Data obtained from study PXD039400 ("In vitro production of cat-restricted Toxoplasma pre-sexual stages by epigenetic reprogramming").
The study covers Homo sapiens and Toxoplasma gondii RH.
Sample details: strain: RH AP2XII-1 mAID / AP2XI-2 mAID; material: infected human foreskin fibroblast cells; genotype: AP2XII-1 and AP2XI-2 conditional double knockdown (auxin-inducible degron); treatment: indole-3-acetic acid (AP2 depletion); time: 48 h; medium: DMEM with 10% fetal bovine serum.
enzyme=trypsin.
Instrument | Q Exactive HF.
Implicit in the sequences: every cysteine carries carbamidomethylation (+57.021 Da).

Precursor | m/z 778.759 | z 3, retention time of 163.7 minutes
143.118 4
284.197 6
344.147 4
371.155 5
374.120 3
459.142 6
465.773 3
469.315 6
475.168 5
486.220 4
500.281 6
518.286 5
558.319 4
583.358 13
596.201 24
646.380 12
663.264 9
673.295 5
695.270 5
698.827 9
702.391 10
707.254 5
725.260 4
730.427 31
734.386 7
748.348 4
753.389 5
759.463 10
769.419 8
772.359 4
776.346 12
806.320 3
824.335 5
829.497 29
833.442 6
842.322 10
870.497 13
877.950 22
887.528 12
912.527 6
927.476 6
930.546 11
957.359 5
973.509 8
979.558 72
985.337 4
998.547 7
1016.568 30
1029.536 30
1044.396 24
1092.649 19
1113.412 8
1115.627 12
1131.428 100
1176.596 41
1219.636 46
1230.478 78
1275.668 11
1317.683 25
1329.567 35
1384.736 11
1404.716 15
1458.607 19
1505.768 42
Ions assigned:
518.286  y4
646.380  y5 +K
759.463  y6 +L
887.528  y7 +Q
1016.568  y8 +E
1115.627  y9 +V
558.319  y9(2+)
1317.683  y11 +SD
1404.716  y12 +S
1505.768  y13 +T
753.389  y13(2+)
469.315  b5
583.358  b6 +N
730.427  b7 +F
829.497  b8 +V
930.546  b9 +T
465.773  b9(2+)
1219.636  b12 +SSD
973.509  b18(2+)
500.281  y4-H2O
870.497  y7-NH3
998.547  y8-H2O
912.527  b9-H2O
284.197  internal VAI
344.147  internal DVE
Possible identities:
1. KGVAINFVTSSDVEQLKEIEK, 0.99
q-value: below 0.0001
Neutral mass: 2333.255 Da